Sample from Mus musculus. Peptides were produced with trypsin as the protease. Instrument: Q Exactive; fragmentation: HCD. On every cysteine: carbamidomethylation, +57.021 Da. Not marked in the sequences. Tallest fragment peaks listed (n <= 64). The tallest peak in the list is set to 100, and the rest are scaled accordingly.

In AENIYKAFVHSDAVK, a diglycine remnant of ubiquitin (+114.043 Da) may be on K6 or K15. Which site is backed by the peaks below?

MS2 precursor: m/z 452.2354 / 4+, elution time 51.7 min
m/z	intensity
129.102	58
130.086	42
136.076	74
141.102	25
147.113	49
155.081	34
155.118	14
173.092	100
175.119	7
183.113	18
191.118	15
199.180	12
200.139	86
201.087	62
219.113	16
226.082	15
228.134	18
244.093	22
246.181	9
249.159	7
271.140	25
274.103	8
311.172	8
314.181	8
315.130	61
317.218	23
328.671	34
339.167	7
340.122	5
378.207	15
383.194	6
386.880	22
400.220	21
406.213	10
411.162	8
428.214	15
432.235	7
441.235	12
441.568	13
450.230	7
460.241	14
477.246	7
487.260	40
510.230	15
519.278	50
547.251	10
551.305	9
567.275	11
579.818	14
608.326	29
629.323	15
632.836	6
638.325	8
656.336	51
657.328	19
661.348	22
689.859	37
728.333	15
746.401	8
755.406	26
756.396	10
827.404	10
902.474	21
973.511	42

Ion evidence (y1 at 147.113, y5 at 519.278 and y6 at 656.336) fits K6, not K15. K6 is the site: AENIYK(gg)AFVHSDAVK.

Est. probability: 0.99
Fragment assignments: 147.113 [y1]; 246.181 [y2]; 317.218 [y3]; 519.278 [y5]; 656.336 [y6]; 328.671 [y6++]; 755.406 [y7]; 378.207 [y7++]; 902.474 [y8]; 973.511 [y9]; 487.260 [y9++]; 608.326 [y10++]; 689.859 [y11++]; 460.241 [y11+++]; 746.401 [y12++]; 201.087 [b2]; 315.130 [b3]; 428.214 [b4]; 129.102 [y1-H2O]; 130.086 [y1-NH3]; 638.325 [y6-H2O]; 173.092 [a2]; 400.220 [a4]; 191.118 [internal-AF-CO]; 200.139 [internal-NI-CO]; 219.113 [internal-AF]; 226.082 [internal-EN-H2O]; 228.134 [internal-NI]; 244.093 [internal-EN]; 274.103 [internal-SDA]; 314.181 [internal-K(gg)A]; 340.122 [internal-HSD]; 411.162 [internal-HSDA]; 477.246 [internal-YK(gg)A]; 136.076 [imm(Y)]